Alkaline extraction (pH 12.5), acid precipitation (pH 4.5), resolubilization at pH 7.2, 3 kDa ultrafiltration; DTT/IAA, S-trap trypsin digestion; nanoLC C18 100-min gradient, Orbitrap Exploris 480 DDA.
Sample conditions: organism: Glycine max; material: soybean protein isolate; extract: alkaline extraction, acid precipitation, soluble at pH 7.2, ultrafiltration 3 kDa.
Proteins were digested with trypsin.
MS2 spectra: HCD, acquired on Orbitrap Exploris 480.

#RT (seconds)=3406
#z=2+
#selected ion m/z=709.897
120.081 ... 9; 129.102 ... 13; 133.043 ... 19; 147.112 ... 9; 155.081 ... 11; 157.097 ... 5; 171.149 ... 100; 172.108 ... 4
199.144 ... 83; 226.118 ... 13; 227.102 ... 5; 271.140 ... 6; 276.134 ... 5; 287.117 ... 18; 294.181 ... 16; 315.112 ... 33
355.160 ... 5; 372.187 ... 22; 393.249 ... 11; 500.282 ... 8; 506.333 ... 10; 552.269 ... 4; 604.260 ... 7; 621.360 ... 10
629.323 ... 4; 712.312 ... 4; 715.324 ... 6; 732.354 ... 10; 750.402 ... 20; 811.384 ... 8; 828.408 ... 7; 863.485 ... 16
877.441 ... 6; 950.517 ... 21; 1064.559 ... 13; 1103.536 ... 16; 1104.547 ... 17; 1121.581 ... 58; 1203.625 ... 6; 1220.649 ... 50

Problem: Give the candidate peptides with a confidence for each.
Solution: VVVGNSLEDIVFK, probability 99%

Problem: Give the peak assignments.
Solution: 171.149 a2 | 199.144 b2 | 1121.581 y10 | 1220.649 y11 | 372.187 int(GNSL) | 950.517 y8 | 750.402 y6 | 1104.547 y10-NH3 | 863.485 y7 | 294.181 y2 | 1064.559 y9 | 129.102 y1-H2O | 393.249 y3 | 506.333 y4 | 621.360 y5 | 120.081 F immonium | 147.112 y1 | 271.140 int(VGN) | 1203.625 y11-NH3 | 157.097 int(VG)

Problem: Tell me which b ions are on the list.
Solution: b2.

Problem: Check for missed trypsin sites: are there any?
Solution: None were missed.

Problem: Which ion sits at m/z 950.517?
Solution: The ion y8 accounts for m/z 950.517: the last 8 residues (SLEDIVFK), charge 1+.